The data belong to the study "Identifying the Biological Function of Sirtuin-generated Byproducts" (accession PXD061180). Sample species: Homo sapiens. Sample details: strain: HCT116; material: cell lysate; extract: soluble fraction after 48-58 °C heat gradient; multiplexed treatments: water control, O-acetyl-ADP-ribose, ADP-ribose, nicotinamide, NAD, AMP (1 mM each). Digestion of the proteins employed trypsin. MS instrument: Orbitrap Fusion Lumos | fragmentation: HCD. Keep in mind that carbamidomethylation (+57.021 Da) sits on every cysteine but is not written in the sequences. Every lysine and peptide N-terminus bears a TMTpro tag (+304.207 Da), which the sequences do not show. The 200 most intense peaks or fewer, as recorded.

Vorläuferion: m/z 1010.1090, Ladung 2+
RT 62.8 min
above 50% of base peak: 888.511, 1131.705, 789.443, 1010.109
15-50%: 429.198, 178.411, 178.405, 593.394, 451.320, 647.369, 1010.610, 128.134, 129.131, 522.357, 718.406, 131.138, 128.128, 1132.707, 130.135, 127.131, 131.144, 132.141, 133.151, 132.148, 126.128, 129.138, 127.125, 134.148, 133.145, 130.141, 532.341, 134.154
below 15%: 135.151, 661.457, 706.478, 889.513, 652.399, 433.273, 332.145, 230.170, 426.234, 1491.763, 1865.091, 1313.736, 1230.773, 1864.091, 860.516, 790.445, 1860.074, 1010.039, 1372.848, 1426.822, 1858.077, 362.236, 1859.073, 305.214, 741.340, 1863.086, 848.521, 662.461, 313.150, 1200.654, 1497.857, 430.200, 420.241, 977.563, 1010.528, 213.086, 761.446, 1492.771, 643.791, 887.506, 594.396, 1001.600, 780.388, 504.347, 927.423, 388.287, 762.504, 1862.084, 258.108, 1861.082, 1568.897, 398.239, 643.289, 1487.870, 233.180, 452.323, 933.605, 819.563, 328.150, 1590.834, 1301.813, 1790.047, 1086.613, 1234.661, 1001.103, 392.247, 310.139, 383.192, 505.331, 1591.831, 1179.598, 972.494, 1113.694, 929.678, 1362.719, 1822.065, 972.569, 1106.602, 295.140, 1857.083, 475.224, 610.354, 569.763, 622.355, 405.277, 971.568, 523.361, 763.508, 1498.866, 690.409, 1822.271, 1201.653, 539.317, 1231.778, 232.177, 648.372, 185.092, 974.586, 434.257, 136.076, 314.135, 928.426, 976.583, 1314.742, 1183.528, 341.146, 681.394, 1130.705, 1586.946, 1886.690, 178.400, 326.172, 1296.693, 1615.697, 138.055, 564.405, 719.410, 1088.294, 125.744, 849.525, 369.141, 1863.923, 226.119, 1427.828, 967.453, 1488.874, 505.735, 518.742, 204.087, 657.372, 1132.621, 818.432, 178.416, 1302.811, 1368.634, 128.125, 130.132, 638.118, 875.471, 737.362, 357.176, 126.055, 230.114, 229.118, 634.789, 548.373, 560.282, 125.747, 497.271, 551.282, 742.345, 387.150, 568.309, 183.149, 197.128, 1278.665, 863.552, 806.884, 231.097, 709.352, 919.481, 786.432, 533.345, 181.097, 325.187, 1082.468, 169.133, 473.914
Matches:
* GAVDAAVPTNIIAAK (0.99)
Modified residues: only the fixed ones
Formula: C78[13C]14H157N19[15N]4O26
Calculated mass: 2018.2021 Da
Intensity explained: 68%
Bond coverage: 13 of 14
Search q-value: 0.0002
Organism: Homo sapiens
Marked peaks: 126.128 -> reporter; 127.125 -> reporter; 127.131 -> reporter; 128.125 -> reporter; 128.128 -> reporter; 128.134 -> reporter; 129.131 -> reporter; 129.138 -> reporter; 130.132 -> reporter; 130.135 -> reporter; 130.141 -> reporter; 131.138 -> reporter; 131.144 -> reporter; 132.141 -> reporter; 132.148 -> reporter; 133.145 -> reporter; 133.151 -> reporter; 134.148 -> reporter; 134.154 -> reporter; 135.151 -> reporter; 169.133 -> internal VP-CO; 197.128 -> internal VP; 258.108 -> internal DAA; 295.140 -> internal PTN-H2O; 305.214 -> intact tag; 313.150 -> internal PTN; 357.176 -> internal AVDA; 362.236 -> b1; 405.277 -> a2; 426.234 -> internal PTNI; 433.273 -> b2; 451.320 -> y1; 452.323 -> y1 13C; 504.347 -> a3; 505.331 -> y2-NH3; 522.357 -> y2; 523.361 -> y2 13C; 532.341 -> b3; 533.345 -> b3 13C; 539.317 -> internal PTNII; 593.394 -> y3; 594.396 -> y3 13C; 610.354 -> internal PTNIIA; 647.369 -> b4; 648.372 -> b4 13C; 690.409 -> a5; 706.478 -> y4; 718.406 -> b5; 719.410 -> b5 13C; 761.446 -> a6; 789.443 -> b6; 790.445 -> b6 13C; 819.563 -> y5; 860.516 -> a7; 888.511 -> b7; 889.513 -> b7 13C; 933.605 -> y6; 1001.103 -> prec-H2O^2; 1001.600 -> prec-H2O^2 13C; 1010.109 -> prec^2; 1010.610 -> prec^2 13C; 1086.613 -> b9; 1113.694 -> y8-H2O; 1131.705 -> y8; 1132.707 -> y8 13C; 1200.654 -> b10; 1201.653 -> b10 13C; 1230.773 -> y9; 1231.778 -> y9 13C; 1301.813 -> y10; 1302.811 -> y10 13C; 1313.736 -> b11; 1314.742 -> b11 13C; 1372.848 -> y11; 1426.822 -> b12; 1427.828 -> b12 13C; 1487.870 -> y12; 1488.874 -> y12 13C; 1497.857 -> b13; 1498.866 -> b13 13C; 1568.897 -> b14; 1586.946 -> y13